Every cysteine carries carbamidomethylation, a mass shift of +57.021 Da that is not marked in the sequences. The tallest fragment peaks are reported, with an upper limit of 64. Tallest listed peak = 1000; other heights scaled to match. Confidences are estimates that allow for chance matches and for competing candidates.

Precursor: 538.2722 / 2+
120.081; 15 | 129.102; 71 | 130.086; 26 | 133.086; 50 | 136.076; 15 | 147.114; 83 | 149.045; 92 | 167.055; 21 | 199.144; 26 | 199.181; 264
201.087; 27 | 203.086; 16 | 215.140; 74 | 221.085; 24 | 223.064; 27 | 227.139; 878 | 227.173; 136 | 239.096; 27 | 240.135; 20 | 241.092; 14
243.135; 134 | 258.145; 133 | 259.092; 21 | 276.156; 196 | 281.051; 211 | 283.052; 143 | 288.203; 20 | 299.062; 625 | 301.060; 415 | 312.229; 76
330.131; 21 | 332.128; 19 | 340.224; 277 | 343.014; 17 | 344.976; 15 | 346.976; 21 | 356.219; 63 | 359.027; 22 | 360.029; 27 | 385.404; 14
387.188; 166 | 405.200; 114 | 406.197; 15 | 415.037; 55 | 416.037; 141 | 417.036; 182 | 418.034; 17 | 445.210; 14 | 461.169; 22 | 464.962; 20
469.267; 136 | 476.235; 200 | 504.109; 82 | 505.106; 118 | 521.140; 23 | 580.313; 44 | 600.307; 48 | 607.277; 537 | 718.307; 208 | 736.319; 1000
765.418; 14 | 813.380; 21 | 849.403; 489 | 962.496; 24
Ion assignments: y1-H2O (129.102); y1-NH3 (130.086); y1 (147.114); a2 (199.144); int(AE) (201.087); int(MA) (203.086); int(LE-CO) (215.140); b2 (227.139); int(LE) (243.135); y2-H2O (258.145); int(EE) (259.092); y2 (276.156); a3 (312.229); int(AEE) (330.131); int(EMA) (332.128); b3 (340.224); int(LLE) (356.219); y3-H2O (387.188); y3 (405.200); int(LEMA) (445.210); int(EMAE) (461.169); b4 (469.267); y4 (476.235); b5 (600.307); y5 (607.277); y6-H2O (718.307); y6 (736.319); y7 (849.403); y8 (962.496)
Candidate peptides:
1. (ac)-ALLEMAEEK, confident
Matched intensity: 63%
Backbone bonds with an ion: 8 of 8
From protein: Alpha-taxilin (TXLNA, P40222)
Location: 442-450
Residues the ladder does not order: none

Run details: Origin (species): Homo sapiens. Digestion of the proteins employed trypsin. Method used for fragmentation: HCD.